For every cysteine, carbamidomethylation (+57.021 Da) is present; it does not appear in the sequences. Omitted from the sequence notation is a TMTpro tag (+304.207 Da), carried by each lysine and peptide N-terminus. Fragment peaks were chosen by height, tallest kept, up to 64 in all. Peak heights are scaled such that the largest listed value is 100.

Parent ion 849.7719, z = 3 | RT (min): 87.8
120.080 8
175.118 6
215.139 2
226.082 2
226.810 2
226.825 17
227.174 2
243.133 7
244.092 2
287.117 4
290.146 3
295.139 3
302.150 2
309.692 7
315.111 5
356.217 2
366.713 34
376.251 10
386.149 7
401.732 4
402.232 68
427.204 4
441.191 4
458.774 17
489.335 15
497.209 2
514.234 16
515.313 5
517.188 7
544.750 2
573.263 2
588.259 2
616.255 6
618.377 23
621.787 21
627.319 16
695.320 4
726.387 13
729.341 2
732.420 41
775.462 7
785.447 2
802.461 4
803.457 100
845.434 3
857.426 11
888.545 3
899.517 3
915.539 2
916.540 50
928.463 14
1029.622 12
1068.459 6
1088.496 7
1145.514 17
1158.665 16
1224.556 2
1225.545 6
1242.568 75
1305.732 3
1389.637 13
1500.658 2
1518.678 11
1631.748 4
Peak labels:
- 120.080: immonium F
- 175.118: y1
- 215.139: int. LE-CO
- 226.082: int. EN-H2O
- 227.174: int. LL
- 243.133: int. LE
- 244.092: int. EN
- 290.146: y2
- 302.150: int. FPG
- 315.111: int. PGC
- 356.217: int. LLE
- 376.251: b1
- 386.149: int. PGCA
- 427.204: y3
- 489.335: b2
- 497.209: y4-NH3
- 514.234: y4
- 517.188: int. PGCAM
- 544.750: y9++
- 573.263: y10++
- 616.255: int. PGCAMV
- 618.377: b3
- 621.787: y11++
- 627.319: y5
- 695.320: y12++
- 726.387: y6
- 732.420: b4
- 775.462: a5
- 785.447: b5-H2O
- 803.457: b5
- 857.426: y7
- 888.545: a6
- 899.517: b6-NH3
- 916.540: b6
- 928.463: y8
- 1029.622: b7
- 1088.496: y9
- 1145.514: y10
- 1158.665: b8
- 1224.556: y11-H2O
- 1225.545: y11-NH3
- 1242.568: y11
- 1305.732: b9
- 1389.637: y12
- 1500.658: y13-H2O
- 1518.678: y13
- 1631.748: y14
Likeliest peptide: ALENALLEFPGCAMVISHDR
How sure: very high, 99%
Modifications: only the fixed ones; Formula: C105[13C]7H180N28[15N]2O33S2; Monoisotopic mass: 2546.2946 Da; Bond coverage: 19 of 19; Precursor neutral mass: 2546.294 Da; Residues whose order the peaks leave open: none

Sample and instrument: Enzymatic digestion was performed using trypsin. The instrument was Orbitrap Fusion Lumos.